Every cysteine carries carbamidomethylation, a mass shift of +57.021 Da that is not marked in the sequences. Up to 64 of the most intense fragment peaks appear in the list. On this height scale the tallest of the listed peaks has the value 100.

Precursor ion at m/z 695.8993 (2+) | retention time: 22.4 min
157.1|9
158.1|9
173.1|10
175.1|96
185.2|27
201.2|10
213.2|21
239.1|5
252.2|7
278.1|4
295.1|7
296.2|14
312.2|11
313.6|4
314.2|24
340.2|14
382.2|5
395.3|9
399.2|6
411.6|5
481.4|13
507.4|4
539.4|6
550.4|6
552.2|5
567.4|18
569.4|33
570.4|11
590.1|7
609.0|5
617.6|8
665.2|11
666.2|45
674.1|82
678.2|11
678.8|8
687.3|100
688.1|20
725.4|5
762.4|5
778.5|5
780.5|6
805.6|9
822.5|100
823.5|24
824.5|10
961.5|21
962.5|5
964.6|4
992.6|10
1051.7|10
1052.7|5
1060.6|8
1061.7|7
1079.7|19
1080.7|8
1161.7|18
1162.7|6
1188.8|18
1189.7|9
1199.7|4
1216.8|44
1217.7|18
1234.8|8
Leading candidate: VLTVRPGTPASHR - very high, 99%
Molecular formula: C60H103N21O17 | Calculated monoisotopic mass: 1389.7841 Da | Cleavages seen: 8 of 12 | Precursor neutral mass: 1389.784 Da
Fragment matches:
y1: 175.1
y2: 312.2
y3: 399.2
y5: 567.4
y7: 725.4
y8: 822.5
y10^2: 539.4
b2: 213.2
b3: 314.2
b5: 569.4
b10: 992.6
b11: 1079.7
b12: 1216.8
y1-H2O: 157.1
y1-NH3: 158.1
y2-NH3: 295.1
y3-NH3: 382.2
y5-NH3: 550.4
y9-NH3: 961.5
y10-NH3: 1060.6
y11-NH3: 1161.7
b3-H2O: 296.2
b4-H2O: 395.3
b5-NH3: 552.2
b12-NH3: 1199.7
a2: 185.2
a10: 964.6
a11: 1051.7
prec-H2O^2: 687.3
b5 iso1: 570.4
y8 iso1: 823.5
y9-NH3 iso1: 962.5
b11 iso1: 1080.7
y11-NH3 iso1: 1162.7
b12 iso1: 1217.7

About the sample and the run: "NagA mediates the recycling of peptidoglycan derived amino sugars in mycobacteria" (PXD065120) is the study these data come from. Organism(s): Mycolicibacterium smegmatis. Sample conditions: material: whole cells; medium: Middlebrook 7H9; time: mid-exponential phase (OD600 0.8); genotype: nagA deletion mutant. Proteolysis: trypsin. Recorded on Orbitrap Fusion. MS2 resolution: low (0.5 m/z tolerance).